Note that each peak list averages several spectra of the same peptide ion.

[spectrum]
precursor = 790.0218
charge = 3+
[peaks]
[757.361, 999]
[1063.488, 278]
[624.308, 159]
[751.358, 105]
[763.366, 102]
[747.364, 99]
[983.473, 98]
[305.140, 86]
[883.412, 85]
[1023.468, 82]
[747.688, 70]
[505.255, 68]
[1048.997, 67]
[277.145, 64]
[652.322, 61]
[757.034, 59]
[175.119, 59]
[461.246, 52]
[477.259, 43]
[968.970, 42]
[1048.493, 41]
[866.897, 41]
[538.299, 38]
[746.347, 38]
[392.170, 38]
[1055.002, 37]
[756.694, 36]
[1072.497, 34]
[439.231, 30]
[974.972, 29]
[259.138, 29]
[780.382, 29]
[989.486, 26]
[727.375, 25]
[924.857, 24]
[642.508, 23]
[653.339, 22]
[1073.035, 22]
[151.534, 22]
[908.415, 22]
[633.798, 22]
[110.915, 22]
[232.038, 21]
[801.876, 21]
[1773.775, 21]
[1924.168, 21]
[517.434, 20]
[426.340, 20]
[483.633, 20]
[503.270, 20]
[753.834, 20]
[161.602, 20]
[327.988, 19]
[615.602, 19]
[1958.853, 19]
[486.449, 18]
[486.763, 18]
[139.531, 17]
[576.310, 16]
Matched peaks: 175.12 y1; 259.14 y2-NH3; 277.15 a1; 305.14 b1; 392.17 b2; 439.23 y3; 461.25 y8-H3PO4^2; 477.26 a3; 505.26 b3; 538.30 y4; 624.31 y11-H3PO4^2; 652.32 b4; 757.36 precursor-H3PO4^3; 780.38 b5; 866.90 b14-H3PO4^2; 883.41 y15-H3PO4^2; 983.47 y17-H3PO4^2; 1023.47 b7; 1048.49 b17-H3PO4^2; 1049.00 b17-H3PO4^2+i
Peptide call: (+144.10)-C(+57.02)SIFQQDNPDRASS(+79.97)VYTR
How sure: tentative, 60%
Other candidates: (+144.10)-C(+57.02)SIFQQDNPDRAS(+79.97)SVYTR, tentative, 40%
The peaks do not settle the modification site.
Source protein: C-C chemokine receptor type 5 (Ccr5, P51682)
Position in protein: 326-343

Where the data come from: Species: Mus musculus. The method of fragmentation was HCD.